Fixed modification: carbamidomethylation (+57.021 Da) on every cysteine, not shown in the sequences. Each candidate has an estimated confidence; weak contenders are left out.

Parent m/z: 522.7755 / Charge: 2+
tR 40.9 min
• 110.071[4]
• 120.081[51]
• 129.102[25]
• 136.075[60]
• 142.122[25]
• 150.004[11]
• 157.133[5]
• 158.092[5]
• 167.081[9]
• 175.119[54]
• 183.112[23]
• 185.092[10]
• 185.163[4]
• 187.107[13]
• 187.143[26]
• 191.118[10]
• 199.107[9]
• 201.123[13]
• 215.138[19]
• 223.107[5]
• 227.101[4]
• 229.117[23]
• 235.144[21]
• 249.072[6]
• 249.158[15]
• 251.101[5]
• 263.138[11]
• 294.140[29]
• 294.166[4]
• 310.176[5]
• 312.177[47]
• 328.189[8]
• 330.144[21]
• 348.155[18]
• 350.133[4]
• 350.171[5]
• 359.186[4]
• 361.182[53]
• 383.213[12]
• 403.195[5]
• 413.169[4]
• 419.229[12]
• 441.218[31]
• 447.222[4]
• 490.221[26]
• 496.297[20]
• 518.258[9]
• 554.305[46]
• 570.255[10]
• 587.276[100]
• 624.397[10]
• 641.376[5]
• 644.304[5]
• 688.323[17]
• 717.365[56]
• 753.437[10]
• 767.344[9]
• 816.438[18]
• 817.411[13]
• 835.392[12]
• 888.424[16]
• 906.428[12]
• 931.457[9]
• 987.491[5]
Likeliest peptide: LDVYIEHR - confident
Modified residues: none; Monoisotopic mass: 1043.5400 Da; Error: -3.4 ppm; Matched intensity: 34%; Bond coverage: 7 of 7; Protein: DNA replication licensing factor MCM7 (MCM7, P33993); Position in protein: 99-106
Assigned peaks: 110.071 Imm-H, 136.075 Imm-Y, 158.092 y1-NH3, 175.119 y1, 201.123 a2, 229.117 b2, 294.166 y2-H2O, 310.176 b3-H2O, 312.177 y2, 328.189 b3, 359.186 y5++, 441.218 y3, 554.305 y4, 717.365 y5, 816.438 y6, 931.457 y7

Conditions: The sample was taken from Homo sapiens. Fragmentation | HCD.